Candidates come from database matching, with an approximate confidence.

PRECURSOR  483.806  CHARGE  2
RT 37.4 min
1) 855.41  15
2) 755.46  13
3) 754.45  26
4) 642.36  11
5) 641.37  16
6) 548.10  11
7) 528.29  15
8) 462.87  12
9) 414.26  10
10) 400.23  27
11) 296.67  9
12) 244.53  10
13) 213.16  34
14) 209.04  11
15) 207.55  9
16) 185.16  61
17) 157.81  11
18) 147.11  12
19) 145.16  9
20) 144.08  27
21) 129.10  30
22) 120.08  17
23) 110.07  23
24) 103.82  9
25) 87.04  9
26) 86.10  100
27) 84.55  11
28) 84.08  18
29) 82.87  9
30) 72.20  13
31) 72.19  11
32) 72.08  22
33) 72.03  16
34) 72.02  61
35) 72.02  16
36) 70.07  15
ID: IVILQPGAR
Confidence in the match: secure, 99%
Mods: none
Calculated mass: 965.6022 Da
Share of listed intensity explained: 43%
Bond coverage: 4 of 8
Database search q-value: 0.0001
Protein's organism: Nitrospira moscoviensis
Neutral mass: 965.597 Da
Peak assignments: {"70.07": "immonium P", "72.08": "immonium V", "86.10": "immonium L/I", "185.16": "a2", "213.16": "b2", "400.23": "y4", "528.29": "y5", "641.37": "y6", "754.45": "y7"}

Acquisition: The origin of the sample is Nitrospira moscoviensis. Sample details: run type: fraction series; strain: M-1; genome: NZ_CP011801.1; material: cells; medium: NOB mineral salts medium with nitrite; setting: membrane bioreactor, steady state; extract: soluble protein fraction, high pH reversed-phase fractionated; fraction: high pH fraction 7. The digestion used trypsin. Measured on Q Exactive.